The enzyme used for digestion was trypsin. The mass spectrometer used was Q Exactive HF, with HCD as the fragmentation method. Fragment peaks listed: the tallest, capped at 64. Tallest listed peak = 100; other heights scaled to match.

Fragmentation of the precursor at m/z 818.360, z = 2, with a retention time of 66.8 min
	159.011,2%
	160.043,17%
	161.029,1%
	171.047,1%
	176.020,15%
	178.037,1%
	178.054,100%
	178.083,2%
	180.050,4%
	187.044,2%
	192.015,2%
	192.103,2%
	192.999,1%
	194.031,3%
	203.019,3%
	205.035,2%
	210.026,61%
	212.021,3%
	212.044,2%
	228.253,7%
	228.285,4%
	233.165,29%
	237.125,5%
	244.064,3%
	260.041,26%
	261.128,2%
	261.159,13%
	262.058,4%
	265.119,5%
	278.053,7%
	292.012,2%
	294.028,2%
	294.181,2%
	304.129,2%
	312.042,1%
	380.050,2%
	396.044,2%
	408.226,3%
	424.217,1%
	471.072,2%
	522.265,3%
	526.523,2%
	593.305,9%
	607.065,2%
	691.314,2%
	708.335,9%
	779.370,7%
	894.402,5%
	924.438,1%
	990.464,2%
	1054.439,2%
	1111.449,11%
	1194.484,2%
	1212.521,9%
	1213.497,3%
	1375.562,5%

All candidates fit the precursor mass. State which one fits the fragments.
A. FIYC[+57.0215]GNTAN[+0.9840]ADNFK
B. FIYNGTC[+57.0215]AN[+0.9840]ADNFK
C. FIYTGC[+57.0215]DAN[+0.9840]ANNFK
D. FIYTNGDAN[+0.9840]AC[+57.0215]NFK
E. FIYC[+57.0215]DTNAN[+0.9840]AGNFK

C - FIYTGC[+57.0215]DAN[+0.9840]ANNFK.

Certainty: 0.99
Annotation: 233.165 = a2, 261.159 = b2, 294.181 = y2, 408.226 = y3, 424.217 = b3, 522.265 = y4, 593.305 = y5, 691.314 = y6-NH3, 708.335 = y6, 779.370 = y7, 894.402 = y8, 1054.439 = y9, 1111.449 = y10, 1194.484 = y11-H2O, 1375.562 = y12